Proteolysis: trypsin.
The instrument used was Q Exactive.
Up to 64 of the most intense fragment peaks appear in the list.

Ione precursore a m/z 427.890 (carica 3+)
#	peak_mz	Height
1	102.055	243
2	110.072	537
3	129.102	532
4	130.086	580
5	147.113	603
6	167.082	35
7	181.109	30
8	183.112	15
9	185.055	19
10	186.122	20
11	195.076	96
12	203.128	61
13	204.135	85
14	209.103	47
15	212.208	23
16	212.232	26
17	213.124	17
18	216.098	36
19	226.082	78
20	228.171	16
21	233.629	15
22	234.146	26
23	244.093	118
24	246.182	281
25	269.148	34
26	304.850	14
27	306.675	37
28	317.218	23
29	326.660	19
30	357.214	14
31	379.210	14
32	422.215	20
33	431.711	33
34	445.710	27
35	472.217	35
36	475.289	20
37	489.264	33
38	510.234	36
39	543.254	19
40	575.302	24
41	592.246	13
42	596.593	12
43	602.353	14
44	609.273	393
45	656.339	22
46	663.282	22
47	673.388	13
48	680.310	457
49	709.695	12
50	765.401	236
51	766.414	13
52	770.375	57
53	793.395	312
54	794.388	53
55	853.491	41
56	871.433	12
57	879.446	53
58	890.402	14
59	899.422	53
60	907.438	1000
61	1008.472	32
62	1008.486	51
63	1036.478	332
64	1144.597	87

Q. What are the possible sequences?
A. HAREDAINEVK
Posterior probability: 99%
Runners-up: n/a

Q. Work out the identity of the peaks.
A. 147.113 y1 | 246.182 y2 | 489.264 y4 | 602.353 y5 | 673.388 y6 | 1144.597 y10 | 209.103 b2 | 609.273 b5 | 680.310 b6 | 793.395 b7 | 907.438 b8 | 1036.478 b9 | 129.102 y1-18 | 130.086 y1-17 | 228.171 y2-18 | 357.214 y3-18 | 592.246 b5-17 | 663.282 b6-17 | 445.710 b8-17^2 | 510.234 b9-17^2 | 181.109 a2 | 765.401 a7 | 879.446 a8 | 1008.486 a9 | 422.215 p-17^3 | 216.098 int. NE-28 | 226.082 int. NE-18 | 244.093 int. NE | 472.217 int. ARED | 102.055 imm(E) | 110.072 imm(H)

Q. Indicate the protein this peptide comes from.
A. Polyribonucleotide nucleotidyltransferase (pnp, P50849), residues 264 to 274.